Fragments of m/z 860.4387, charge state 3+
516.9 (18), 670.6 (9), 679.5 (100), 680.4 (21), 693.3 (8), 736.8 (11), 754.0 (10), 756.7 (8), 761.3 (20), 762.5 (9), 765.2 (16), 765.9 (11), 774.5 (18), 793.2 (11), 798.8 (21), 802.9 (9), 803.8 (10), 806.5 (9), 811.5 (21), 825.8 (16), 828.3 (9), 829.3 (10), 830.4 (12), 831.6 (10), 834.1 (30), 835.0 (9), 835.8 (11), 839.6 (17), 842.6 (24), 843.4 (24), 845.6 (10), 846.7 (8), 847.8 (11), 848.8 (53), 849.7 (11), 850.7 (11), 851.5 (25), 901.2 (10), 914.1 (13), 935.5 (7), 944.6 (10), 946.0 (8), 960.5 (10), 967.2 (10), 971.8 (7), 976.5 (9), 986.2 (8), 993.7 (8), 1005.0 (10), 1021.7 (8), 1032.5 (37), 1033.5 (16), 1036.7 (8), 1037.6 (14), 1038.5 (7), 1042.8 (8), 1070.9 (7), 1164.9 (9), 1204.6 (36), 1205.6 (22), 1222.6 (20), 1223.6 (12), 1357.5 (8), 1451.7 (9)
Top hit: EPPKVDLSQLDPNNPELM[Oxidation]LQASK
Confidence in the match: probable, 90%
Modified residues: oxidation on M18 | Chemical formula: C111H183N29O39S | Calculated monoisotopic mass: 2578.2949 Da | Error: -0.2 ppm | Share of listed intensity explained: 35% | Bond coverage: 7 of 22 | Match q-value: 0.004 | Order not fixed by the main ion series: E1-L7, S8-L10, P12-N14, M18-K23
Interpreted peaks: 516.9 y9++, 679.5 y12++, 693.3 y6+, 736.8 y13++, 774.5 b14++, 806.5 y7+, 901.2 y16++, 935.5 y8+, 976.5 b9-H2O+, 1032.5 y9+, 1033.5 y9+ iso1, 1204.6 b11-H2O+, 1205.6 b11-H2O+ iso1, 1222.6 b11+, 1223.6 b11+ iso1, 1357.5 y12+

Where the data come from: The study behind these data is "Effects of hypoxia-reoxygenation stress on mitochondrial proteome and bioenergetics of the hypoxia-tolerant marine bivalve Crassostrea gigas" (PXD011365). Organism of origin: Magallana gigas. Digestion enzyme: trypsin. MS2 resolution: low (0.5 m/z tolerance).